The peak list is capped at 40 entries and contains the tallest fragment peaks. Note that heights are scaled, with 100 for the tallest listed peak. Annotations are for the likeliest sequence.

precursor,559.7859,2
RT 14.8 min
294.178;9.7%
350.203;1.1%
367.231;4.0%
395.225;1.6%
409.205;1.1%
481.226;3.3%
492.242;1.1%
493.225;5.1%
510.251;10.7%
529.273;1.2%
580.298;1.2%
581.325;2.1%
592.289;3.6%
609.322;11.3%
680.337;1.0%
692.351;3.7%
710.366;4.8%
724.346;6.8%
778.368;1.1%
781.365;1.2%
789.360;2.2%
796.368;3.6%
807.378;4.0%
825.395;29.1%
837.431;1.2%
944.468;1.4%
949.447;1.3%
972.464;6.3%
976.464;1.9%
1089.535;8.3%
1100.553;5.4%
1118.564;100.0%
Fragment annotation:
ion	m/z
y2	294.178
y3	409.205
y6	724.346
y7	837.431
b4	395.225
b5	510.251
b6	609.322
b7	710.366
b8	825.395
b9	972.464
y4-NH3	493.225
y5-NH3	592.289
b5-H2O	492.242
b7-H2O	692.351
b8-H2O	807.378
a4	367.231
a6	581.325
a9	944.468
parent	1118.564
Proposed sequence: GLE[Dehydrated]IDVTDFK
P(correct): 0.80
Lower-ranked matches: none

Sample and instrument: The proteins underwent trypsin digestion. Spectra were recorded on timsTOF Pro using CID fragmentation.